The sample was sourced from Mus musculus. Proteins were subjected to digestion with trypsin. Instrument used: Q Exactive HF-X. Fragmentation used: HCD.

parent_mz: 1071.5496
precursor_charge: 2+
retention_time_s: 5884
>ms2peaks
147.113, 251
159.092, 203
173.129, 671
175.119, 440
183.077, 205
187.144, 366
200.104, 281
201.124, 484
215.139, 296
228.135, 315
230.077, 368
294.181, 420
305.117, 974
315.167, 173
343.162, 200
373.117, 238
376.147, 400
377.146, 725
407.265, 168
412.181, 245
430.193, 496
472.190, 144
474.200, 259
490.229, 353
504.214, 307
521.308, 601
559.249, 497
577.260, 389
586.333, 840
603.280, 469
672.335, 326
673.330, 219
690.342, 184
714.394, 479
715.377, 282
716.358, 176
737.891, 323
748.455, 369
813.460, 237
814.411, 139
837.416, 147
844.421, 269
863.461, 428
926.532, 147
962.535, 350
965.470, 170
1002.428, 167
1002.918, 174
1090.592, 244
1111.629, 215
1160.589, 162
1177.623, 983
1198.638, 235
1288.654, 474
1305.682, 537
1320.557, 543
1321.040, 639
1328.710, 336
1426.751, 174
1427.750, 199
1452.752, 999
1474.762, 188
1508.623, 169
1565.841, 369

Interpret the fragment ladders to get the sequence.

Given a precursor m/z of 1071.5496 and a charge of 2+, the neutral mass equals 2141.085 Da.

Here is the y series, read from the C-terminus and starting from water plus a proton (19.018):
y1 147.113: +128.095 = K
y2 294.181: +147.068 = F
y3 407.265: +113.084 = L/I
y4 521.308: +114.043 = N
y(n) 863.461: +342.153 = a gap, not read here
y(n) 962.535: +99.074 = V
y(n) 1090.592: +128.057 = Q
y(n) 1177.623: +87.031 = S
y(n) 1305.682: +128.059 = Q
y(n) 1452.752: +147.070 = F
y(n) 1565.841: +113.089 = L/I
From the last y ion up to MH+: 576.25 = a gap, not read here

From the N-terminus, the b series, with one proton (1.007) as its origin:
b2 201.124: +200.117 = possibly L/I + S, or T + V
b3 315.167: +114.043 = N
b4 430.193: +115.026 = D
b5 577.260: +147.067 = F
b6 690.342: +113.082 = L/I
b7 837.416: +147.074 = F
b8 965.470: +128.054 = Q

Reading, N- to C-terminus: <200.117>NDFLFQSQV<342.153>NLFK (unresolved stretches are given as masses). L is written for L/I.

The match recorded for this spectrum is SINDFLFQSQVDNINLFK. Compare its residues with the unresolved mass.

The gap of 200.117 is SI, calculated 200.116.
The gap of 342.153 is DNI, calculated 342.154.
Calculated mass 2141.079 Da; observed 2141.085 Da.

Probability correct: 99%
Fragment assignments:
147.113,y1
173.129,a2
201.124,b2
228.135,int(IN)
230.077,int(ND)
294.181,y2
315.167,b3
343.162,int(IND)
377.146,int(NDF)
407.265,y3
412.181,b4-H2O
430.193,b4
490.229,int(INDF)
521.308,y4
559.249,b5-H2O
577.260,b5
672.335,b6-H2O
690.342,b6
837.416,b7
863.461,y7
962.535,y8
965.470,b8
1090.592,y9
1160.589,y10-NH3
1177.623,y10
1288.654,y11-NH3
1305.682,y11
1452.752,y12
1565.841,y13